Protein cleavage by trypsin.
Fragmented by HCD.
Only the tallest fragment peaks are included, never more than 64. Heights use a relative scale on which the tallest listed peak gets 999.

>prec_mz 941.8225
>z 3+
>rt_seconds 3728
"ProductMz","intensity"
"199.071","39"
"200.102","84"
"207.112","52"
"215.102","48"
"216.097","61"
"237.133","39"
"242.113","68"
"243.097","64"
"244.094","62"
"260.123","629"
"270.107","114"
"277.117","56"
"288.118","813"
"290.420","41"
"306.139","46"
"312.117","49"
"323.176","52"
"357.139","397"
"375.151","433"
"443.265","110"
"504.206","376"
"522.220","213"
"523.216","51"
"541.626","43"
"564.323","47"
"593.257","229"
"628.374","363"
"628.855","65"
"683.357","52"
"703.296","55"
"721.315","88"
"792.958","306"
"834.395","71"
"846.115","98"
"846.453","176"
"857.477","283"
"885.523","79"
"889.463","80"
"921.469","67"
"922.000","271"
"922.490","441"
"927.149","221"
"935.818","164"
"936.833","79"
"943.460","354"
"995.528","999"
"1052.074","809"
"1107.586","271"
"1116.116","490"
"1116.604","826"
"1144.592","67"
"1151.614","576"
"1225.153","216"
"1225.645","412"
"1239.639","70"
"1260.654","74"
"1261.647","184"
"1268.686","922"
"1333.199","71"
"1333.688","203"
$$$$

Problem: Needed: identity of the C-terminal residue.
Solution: R (arginine).

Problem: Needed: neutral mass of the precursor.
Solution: Using (m/z − 1.00728) × 3, the mass is 2822.446 Da.

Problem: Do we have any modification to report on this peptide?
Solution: Yes. To report: carbamidomethylation on the N-terminus.

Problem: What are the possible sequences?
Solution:
* [Carbamidomethyl]-TESFAQLFEESLKEIETRPGSIVR | 85%

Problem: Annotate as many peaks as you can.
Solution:
- int. AQ, 200.102
- int. PGS, 242.113
- a2, 260.123
- b2-H2O, 270.107
- int. FE, 277.117
- b2, 288.118
- b3-H2O, 357.139
- b3, 375.151
- y8^2, 443.265
- b4-H2O, 504.206
- b4, 522.220
- y10^2, 564.323
- b5, 593.257
- y6, 628.374
- y11^2, 628.855
- b6-H2O, 703.296
- b6, 721.315
- y14^2, 792.958
- b7, 834.395
- y22^3, 846.115
- y22^3+i, 846.453
- y15^2, 857.477
- y8, 885.523
- y16^2, 922.000
- parent-H2O^3, 935.818
- y17^2, 995.528
- y18^2, 1052.074
- y19-NH3^2, 1107.586
- y19^2, 1116.116
- y20^2, 1151.614
- y21^2, 1225.153
- y21^2+i, 1225.645
- y22^2, 1268.686
- y23^2, 1333.199